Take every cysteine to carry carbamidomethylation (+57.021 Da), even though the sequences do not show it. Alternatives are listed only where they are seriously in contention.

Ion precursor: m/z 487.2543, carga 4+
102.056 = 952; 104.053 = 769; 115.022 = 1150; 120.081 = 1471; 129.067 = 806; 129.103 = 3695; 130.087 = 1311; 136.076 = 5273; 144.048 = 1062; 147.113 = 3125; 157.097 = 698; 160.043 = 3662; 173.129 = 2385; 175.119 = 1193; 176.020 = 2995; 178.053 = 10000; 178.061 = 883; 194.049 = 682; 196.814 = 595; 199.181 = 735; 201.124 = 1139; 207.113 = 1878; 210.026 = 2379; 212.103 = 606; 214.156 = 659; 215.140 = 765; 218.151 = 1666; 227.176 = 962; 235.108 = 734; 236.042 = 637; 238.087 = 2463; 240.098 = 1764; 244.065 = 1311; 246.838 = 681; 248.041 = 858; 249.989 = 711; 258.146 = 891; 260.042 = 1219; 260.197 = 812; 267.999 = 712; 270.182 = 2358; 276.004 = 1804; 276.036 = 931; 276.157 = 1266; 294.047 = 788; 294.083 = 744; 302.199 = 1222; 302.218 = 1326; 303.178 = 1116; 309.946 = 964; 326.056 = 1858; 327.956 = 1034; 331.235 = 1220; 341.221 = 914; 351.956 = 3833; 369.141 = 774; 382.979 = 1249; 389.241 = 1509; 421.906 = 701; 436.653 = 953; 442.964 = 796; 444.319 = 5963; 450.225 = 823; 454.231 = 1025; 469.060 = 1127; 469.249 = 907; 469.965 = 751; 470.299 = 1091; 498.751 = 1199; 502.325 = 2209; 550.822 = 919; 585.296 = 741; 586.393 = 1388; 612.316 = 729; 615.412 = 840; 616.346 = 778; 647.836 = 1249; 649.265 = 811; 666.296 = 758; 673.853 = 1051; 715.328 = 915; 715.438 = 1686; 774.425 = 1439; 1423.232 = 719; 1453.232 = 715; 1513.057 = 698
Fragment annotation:
- 102.056: Imm-E
- 104.053: Imm-M
- 129.103: y1-H2O+
- 130.087: y1-NH3+
- 147.113: y1+
- 258.146: y2-H2O+
- 276.157: y2+
- 389.241: y3+
- 454.231: b4-NH3+
- 502.325: y4+
- 550.822: y9++
- 615.412: y5+
- 616.346: y10++
- 666.296: b11++
- 673.853: y11++
- 715.328: b6+
Proposed sequence: KVENEDMNKDQILLEK (90%)
Molecular formula: C82H140N22O30S | Mass error: +2.8 ppm | Bonds covered: 8 of 15 | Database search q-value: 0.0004 | Protein's organism: Homo sapiens | Measured neutral mass: 1944.988 Da

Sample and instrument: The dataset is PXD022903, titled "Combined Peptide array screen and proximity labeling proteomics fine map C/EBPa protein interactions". The sample derives from Homo sapiens. NB4 cells grown with 1 mM biotin and doxycycline for 24 h, RIPA lysis, neutravidin-agarose pulldown, LysC/trypsin digestion, C18 stage tips; Easy-nLC1200, 2 h C18 gradient, Q Exactive HF-X, DDA top20, label-free quantification. Cleavage enzyme: trypsin. Spectra were acquired by HCD fragmentation.